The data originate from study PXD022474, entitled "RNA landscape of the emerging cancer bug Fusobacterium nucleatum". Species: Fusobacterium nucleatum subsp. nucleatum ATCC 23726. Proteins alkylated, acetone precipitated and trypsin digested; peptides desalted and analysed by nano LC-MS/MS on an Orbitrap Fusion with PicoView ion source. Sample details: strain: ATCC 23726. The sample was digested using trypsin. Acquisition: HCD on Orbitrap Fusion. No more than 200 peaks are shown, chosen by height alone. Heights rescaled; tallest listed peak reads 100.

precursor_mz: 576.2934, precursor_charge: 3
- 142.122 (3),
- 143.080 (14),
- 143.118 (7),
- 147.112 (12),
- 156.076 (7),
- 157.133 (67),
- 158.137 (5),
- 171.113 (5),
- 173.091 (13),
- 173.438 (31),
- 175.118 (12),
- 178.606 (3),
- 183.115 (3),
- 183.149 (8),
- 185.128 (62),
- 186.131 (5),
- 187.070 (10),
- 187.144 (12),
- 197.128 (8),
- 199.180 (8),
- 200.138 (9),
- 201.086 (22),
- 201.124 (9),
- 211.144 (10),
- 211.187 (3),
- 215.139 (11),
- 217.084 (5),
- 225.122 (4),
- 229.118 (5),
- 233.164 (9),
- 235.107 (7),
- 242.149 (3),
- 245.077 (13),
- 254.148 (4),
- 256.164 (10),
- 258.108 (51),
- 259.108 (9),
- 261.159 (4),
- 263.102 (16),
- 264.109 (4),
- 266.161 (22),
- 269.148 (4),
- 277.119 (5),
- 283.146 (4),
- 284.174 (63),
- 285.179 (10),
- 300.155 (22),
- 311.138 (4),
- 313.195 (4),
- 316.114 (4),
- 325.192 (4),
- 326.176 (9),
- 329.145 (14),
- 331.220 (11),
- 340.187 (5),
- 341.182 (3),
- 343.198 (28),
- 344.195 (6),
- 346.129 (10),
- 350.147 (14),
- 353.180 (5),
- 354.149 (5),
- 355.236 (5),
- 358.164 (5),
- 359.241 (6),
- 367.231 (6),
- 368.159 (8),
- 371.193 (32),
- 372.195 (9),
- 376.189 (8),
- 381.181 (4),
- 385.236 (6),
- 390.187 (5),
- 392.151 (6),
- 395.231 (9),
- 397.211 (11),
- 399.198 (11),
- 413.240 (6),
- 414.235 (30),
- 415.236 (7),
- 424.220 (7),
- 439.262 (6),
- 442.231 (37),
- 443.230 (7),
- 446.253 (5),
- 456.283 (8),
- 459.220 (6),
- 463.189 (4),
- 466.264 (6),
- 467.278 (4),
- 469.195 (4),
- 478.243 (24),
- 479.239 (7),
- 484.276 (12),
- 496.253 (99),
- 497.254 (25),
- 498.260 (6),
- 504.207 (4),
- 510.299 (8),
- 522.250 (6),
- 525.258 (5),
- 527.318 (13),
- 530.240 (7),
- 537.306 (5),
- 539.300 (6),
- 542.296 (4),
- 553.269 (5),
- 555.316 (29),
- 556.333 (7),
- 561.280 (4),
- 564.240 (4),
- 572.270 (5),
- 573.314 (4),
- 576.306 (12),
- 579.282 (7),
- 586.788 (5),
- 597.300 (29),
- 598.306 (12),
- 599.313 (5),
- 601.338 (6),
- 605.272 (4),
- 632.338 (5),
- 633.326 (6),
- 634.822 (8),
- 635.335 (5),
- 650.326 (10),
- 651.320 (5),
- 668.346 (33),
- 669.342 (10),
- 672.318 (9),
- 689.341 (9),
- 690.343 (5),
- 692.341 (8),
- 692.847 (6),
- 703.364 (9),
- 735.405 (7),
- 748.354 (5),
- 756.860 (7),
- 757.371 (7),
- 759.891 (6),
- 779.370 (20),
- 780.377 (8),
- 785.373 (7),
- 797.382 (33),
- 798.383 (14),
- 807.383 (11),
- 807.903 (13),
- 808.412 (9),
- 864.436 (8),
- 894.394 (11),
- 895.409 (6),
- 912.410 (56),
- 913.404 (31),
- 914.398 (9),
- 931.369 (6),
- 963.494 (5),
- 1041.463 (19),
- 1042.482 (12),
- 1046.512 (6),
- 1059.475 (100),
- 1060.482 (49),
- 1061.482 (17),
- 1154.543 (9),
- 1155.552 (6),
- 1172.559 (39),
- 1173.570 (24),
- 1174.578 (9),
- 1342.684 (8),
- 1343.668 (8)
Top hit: IAAEGLIFDEATPDHK
Confidence: 0.99
Close rivals: none close
Mods: none
Elemental formula: C77H119N19O26
Calculated mass: 1725.8574 Da
Error: +0.6 ppm
Matched intensity: 66%
Backbone bonds with an ion: 15 of 15
From protein: Elongation factor Ts (tsf, Q8R600)
Organism: Fusobacterium nucleatum
Order not shown by the fragments: none
What each peak is:
143.080	AA internal
143.118	GL-CO internal
147.112	y1
157.133	a2
158.137	a2 isotope
171.113	GL internal
173.091	AT internal
185.128	b2
186.131	b2 isotope
187.070	EG internal
201.086	AE internal
217.084	DE-CO internal
233.164	IF-CO internal
235.107	FD-CO internal
245.077	DE internal
256.164	b3
258.108	AEG internal
261.159	IF internal
263.102	FD internal
266.161	y2-H2O
284.174	y2
285.179	y2 isotope
300.155	EGL internal
316.114	DEA internal
329.145	AAEG internal
350.147	PDH internal
371.193	AEGL internal
372.195	AEGL internal isotope
376.189	IFD internal
390.187	y7-H2O++
399.198	y3
413.240	EGLI internal
414.235	a5
415.236	a5 isotope
424.220	b5-H2O
442.231	b5
443.230	b5 isotope
478.243	y4-H2O
496.253	y4
497.254	y4 isotope
498.260	y4 2nd isotope
527.318	a6
530.240	y9++
537.306	b6-H2O
555.316	b6
579.282	y5-H2O
586.788	y10++
597.300	y5
598.306	y5 isotope
599.313	y5 2nd isotope
634.822	y11-NH3++
650.326	y6-H2O
651.320	y6-NH3
668.346	y6
779.370	y7-H2O
780.377	y7-H2O isotope
797.382	y7
798.383	y7 isotope
807.383	y15++
894.394	y8-H2O
912.410	y8
1041.463	y9-H2O
1059.475	y9
1060.482	y9 isotope
1061.482	y9 2nd isotope
1154.543	y10-H2O
1155.552	y10-H2O isotope
1172.559	y10
1173.570	y10 isotope
1174.578	y10 2nd isotope
1342.684	y12